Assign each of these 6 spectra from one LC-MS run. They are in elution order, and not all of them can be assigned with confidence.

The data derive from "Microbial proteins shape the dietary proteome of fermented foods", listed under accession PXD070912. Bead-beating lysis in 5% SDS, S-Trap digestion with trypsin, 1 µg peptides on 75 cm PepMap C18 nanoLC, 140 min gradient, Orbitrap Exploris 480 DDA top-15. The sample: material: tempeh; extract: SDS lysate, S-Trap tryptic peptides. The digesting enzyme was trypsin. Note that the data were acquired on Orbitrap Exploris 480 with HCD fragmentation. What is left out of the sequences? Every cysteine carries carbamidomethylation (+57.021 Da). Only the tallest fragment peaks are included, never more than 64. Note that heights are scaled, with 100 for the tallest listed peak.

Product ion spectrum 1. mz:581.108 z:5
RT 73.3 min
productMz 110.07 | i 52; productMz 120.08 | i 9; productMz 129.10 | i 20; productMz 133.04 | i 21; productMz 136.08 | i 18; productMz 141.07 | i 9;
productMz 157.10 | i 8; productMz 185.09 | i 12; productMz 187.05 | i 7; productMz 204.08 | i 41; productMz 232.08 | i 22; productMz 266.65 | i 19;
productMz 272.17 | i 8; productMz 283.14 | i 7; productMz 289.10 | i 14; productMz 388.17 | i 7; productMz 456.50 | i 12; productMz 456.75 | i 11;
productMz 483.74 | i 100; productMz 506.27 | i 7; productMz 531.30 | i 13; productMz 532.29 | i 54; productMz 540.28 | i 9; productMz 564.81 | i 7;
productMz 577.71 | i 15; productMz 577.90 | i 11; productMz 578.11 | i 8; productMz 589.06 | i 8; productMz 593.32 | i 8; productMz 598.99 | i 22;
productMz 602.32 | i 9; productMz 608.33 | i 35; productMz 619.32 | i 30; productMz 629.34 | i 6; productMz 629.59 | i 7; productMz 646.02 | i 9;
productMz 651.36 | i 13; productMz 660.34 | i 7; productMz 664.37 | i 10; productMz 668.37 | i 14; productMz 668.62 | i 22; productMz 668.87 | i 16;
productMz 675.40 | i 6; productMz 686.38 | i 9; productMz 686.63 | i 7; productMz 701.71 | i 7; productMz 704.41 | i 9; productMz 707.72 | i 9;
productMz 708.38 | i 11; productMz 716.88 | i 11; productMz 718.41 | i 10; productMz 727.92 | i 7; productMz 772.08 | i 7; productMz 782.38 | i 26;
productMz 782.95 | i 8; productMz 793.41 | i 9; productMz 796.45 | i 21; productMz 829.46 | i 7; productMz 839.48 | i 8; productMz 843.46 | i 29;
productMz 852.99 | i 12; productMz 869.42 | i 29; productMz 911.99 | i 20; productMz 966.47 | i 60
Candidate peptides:
1. CAGVTVSKLTLNRN(deam)GLHLPSYSPYPR [0.75]
2. CAGVTVSKLTLN(deam)RNGLHLPSYSPYPR [0.15]
Neutral mass: 2900.504 Da
Peak assignments for the first candidate:
- 483.74: y8^2
- 966.47: y8
- 532.29: y4
- 110.07: imm H
- 204.08: a2
- 608.33: b17^3
- 619.32: y5
- 843.46: b16^2
- 869.42: y7
- 782.38: y6
- 232.08: b2
- 133.04: a1
- 129.10: internal GV-CO
- 911.99: b17^2
- 266.65: y4^2
- 136.08: imm Y
- 577.71: precursor-NH3^5
- 289.10: b3
- 185.09: internal PS
- 577.90: precursor-NH3^5 M+1
- 646.02: b18^3
- 540.28: y9^2
- 157.10: internal GV
- 272.17: y2
- 578.11: precursor-NH3^5 M+2
- 772.08: y20^3
- 388.17: b4

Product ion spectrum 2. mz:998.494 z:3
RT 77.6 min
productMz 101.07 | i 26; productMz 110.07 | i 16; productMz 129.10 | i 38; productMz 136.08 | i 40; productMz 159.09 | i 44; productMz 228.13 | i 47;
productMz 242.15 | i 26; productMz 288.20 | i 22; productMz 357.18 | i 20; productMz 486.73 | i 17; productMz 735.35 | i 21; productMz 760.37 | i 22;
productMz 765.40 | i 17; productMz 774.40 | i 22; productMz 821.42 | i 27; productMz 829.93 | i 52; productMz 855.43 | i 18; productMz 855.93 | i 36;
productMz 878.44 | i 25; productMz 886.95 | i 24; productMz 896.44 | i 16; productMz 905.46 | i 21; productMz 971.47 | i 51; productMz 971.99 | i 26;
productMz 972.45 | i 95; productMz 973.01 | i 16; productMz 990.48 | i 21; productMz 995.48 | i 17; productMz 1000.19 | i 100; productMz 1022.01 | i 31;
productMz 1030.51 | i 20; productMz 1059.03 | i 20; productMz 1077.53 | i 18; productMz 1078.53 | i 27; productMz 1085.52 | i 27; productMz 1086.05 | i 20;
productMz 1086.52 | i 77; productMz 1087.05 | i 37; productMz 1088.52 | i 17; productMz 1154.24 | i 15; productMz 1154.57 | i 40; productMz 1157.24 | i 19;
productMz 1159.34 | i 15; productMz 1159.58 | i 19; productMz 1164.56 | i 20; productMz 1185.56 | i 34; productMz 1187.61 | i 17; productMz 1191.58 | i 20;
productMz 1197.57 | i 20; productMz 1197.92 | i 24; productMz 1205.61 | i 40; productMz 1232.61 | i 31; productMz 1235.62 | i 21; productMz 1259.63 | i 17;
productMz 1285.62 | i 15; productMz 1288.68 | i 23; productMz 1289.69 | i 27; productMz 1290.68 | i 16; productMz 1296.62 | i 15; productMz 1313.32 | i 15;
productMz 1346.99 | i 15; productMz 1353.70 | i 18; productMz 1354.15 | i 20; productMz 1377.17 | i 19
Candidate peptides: no reliable match
Neutral mass: 2992.460 Da

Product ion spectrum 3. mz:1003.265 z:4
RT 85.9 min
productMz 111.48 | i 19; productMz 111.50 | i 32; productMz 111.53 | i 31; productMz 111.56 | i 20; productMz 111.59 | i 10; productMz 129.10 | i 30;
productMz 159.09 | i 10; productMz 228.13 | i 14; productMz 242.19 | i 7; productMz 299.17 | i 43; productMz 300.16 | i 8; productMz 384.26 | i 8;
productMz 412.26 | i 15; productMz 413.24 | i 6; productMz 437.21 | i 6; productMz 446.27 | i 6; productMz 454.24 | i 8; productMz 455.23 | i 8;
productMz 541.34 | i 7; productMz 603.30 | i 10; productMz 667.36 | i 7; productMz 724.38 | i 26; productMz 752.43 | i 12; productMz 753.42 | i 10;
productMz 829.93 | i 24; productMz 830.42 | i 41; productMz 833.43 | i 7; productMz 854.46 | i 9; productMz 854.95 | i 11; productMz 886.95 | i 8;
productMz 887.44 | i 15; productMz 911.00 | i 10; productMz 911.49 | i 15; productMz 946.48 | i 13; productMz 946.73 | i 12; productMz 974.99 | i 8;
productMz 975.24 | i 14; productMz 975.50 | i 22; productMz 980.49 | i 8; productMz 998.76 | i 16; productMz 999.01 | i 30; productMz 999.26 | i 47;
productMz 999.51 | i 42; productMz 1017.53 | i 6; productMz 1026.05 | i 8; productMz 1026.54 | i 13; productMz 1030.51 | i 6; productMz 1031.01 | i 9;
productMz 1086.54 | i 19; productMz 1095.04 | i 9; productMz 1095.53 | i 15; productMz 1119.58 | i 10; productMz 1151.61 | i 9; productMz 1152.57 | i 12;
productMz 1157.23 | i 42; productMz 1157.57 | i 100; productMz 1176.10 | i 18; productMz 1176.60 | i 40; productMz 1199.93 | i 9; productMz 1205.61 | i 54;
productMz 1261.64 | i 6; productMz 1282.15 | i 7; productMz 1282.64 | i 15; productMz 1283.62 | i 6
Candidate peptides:
1. LNALKPDNRIESEGGLIETWNPN(deam)NKPFQCAGVALSR [0.35]
2. LNALKPDN(deam)RIESEGGLIETWNPNNKPFQCAGVALSR [0.20]
3. LNALKPDNRIESEGGLIETWN(deam)PNNKPFQCAGVALSR [0.10]
4. LNALKPDNRIESEGGLIETWNPNNKPFQCAGVALSR as its M+1 isotope [0.05]
Neutral mass: 4009.031 Da
Peak assignments for the first candidate:
- 1157.57: y31^3
- 1205.61: y11
- 999.26: precursor-NH3^4 M+1
- 299.17: b3
- 999.51: precursor-NH3^4 M+2
- 830.42: y15^2
- 1176.60: b21^2 M+1
- 999.01: precursor-NH3^4
- 724.38: y13^2
- 1176.10: b21^2
- 998.76: precursor-H2O^4
- 412.26: b4
- 911.49: b17^2 M+1
- 1095.53: y19^2
- 887.44: y16^2
- 228.13: b2
- 975.24: y35^4 M+1
- 946.48: y34^4
- 946.73: y34^4 M+1
- 752.43: b7
- 159.09: imm W
- 603.30: y11^2
- 911.00: b17^2
- 1031.01: y18^2
- 854.46: b16^2
- 980.49: y17^2
- 974.99: y35^4
- 1026.05: b19^2
- 455.23: internal KPDN
- 384.26: a4
- 242.19: internal LK
- 667.36: y12^2
- 1282.15: b23^2
- 833.43: y8
- 446.27: y4
- 1017.53: b19-NH3^2
- 1261.64: y34^3

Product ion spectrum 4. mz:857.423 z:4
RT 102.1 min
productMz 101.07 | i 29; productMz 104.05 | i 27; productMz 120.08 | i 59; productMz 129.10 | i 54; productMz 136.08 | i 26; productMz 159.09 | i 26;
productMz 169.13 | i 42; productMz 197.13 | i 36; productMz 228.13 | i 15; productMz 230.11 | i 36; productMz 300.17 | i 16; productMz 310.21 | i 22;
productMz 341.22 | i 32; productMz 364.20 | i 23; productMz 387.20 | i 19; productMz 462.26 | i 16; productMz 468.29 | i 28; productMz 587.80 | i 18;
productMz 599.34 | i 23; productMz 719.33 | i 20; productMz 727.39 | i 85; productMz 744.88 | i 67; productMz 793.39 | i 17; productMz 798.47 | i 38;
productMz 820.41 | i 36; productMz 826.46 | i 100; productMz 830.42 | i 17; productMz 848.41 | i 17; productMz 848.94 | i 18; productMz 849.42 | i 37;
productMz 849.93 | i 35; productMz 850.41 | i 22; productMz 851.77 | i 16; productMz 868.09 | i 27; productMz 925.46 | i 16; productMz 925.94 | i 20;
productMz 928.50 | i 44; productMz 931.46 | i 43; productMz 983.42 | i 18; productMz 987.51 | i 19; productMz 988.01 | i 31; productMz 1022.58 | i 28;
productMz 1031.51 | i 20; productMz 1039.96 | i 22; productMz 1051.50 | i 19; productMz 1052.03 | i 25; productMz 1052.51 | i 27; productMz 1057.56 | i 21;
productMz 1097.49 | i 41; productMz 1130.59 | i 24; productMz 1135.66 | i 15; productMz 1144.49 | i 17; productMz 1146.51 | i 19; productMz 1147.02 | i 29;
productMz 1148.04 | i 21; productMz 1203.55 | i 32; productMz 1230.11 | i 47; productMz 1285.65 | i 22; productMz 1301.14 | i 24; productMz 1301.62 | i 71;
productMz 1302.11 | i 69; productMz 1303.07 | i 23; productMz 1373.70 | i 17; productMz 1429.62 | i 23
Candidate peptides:
1. RTPLMQVPVLVDLN(deam)GNHLWVNCEQQYSSK [0.40]
2. RTPLMQVPVLVDLNGNHLWVN(deam)CEQQYSSK [0.15]
3. RTPLMQVPVLVDLNGNHLWVNCEQ(deam)QYSSK [0.05]
4. RTPLMQVPVLVDLNGN(deam)HLWVNCEQQYSSK [0.05]
Neutral mass: 3425.663 Da
Peak assignments for the first candidate:
- 826.46: b7
- 727.39: b6
- 129.10: y1-H2O
- 798.47: a7
- 1147.02: y19^2 M+1
- 101.07: imm Q
- 1022.58: b9
- 468.29: b4
- 104.05: imm M
- 159.09: imm W
- 136.08: imm Y
- 1301.14: y22^2
- 364.20: b6^2
- 599.34: b5
- 310.21: internal PVL
- 1146.51: y19^2
- 462.26: b8^2
- 300.17: b5^2
- 1135.66: b10

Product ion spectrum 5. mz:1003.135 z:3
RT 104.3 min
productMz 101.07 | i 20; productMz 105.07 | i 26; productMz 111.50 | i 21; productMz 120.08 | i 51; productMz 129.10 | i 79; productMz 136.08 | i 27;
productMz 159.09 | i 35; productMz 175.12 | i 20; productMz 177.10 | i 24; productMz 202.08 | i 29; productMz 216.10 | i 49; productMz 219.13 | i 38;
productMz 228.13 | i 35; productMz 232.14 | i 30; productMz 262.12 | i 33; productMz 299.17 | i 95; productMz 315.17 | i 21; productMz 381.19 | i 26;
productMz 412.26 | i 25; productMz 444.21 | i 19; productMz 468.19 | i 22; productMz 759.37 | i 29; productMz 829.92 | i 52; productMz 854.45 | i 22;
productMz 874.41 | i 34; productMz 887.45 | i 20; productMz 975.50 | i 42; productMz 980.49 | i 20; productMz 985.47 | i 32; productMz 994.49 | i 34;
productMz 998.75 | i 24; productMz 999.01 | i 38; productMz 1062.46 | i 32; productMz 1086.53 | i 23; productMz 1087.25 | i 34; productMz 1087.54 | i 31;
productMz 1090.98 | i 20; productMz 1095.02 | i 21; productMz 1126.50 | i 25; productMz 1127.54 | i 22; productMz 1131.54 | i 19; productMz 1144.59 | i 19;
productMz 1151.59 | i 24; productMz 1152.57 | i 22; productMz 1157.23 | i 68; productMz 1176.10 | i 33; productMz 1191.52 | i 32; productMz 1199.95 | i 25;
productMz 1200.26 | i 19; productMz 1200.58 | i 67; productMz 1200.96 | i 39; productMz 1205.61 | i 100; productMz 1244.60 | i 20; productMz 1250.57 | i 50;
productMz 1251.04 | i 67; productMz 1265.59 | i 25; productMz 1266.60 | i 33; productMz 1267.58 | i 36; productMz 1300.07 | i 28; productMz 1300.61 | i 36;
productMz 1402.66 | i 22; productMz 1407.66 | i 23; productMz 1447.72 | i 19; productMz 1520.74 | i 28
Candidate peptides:
1. GFGFVTFASEQSMKDAIEGMN(deam)GQNLDGR [0.85]
Modified residues: deamidation on N21
Calculated mass: 3006.3488 Da
Cleavages seen: 11 of 27
Neutral mass: 3006.383 Da
Peak assignments:
- 120.08: imm F
- 1250.57: y23^2
- 874.41: y8
- 262.12: b3
- 1191.52: y11
- 1062.46: y10
- 232.14: y2
- 759.37: y7
- 1300.07: y24^2
- 1126.50: y21^2
- 177.10: a2
- 1090.98: y20^2
- 101.07: imm Q
- 175.12: y1

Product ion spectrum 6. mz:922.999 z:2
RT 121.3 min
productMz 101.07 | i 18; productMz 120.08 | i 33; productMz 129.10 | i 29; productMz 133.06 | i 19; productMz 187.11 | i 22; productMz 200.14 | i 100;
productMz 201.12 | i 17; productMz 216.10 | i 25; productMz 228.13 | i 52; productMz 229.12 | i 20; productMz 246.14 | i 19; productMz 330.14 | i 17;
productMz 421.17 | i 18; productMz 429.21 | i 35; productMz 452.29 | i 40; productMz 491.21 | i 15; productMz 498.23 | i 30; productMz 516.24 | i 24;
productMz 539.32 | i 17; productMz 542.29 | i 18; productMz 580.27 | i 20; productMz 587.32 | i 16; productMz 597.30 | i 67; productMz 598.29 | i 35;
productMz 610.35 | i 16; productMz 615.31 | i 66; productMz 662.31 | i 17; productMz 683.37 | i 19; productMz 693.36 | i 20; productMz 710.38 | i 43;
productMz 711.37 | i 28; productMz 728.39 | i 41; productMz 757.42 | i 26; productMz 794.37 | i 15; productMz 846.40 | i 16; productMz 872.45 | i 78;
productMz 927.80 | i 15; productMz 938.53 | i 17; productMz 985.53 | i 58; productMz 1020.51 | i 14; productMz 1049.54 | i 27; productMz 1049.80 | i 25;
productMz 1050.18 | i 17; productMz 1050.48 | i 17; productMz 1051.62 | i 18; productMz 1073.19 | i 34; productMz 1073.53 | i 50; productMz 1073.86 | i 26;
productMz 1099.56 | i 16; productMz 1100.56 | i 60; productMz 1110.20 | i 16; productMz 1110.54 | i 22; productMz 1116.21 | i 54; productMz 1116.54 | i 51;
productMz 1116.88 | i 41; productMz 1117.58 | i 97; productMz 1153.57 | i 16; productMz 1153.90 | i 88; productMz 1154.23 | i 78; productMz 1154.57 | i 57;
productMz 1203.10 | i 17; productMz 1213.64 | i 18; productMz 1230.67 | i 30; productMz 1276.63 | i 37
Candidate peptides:
1. SVSQNVLPLLQSAFDLN [0.99]
Modified residues: none
Calculated mass: 1843.9680 Da
Cleavages seen: 8 of 16
Neutral mass: 1843.983 Da
Peptide ends: one end was not made by the enzyme
Peak assignments:
- 1117.58: y10
- 597.30: b6-H2O
- 615.31: b6
- 1100.56: y10-NH3
- 228.13: y2-H2O
- 710.38: b7-H2O
- 728.39: b7
- 452.29: internal PLLQ
- 429.21: internal VSQN
- 598.29: b6-NH3
- 120.08: imm F
- 498.23: b5-H2O
- 1230.67: y11
- 711.37: b7-NH3
- 516.24: b5
- 187.11: b2
- 229.12: y2-NH3
- 246.14: y2
- 133.06: y1
- 1051.62: b10
- 101.07: imm Q
- 1213.64: y11-NH3
- 421.17: internal SAFD
- 938.53: b9
- 330.14: internal SQN
- 539.32: internal PLLQS
- 610.35: internal PLLQSA
- 794.37: y7
- 491.21: y4-NH3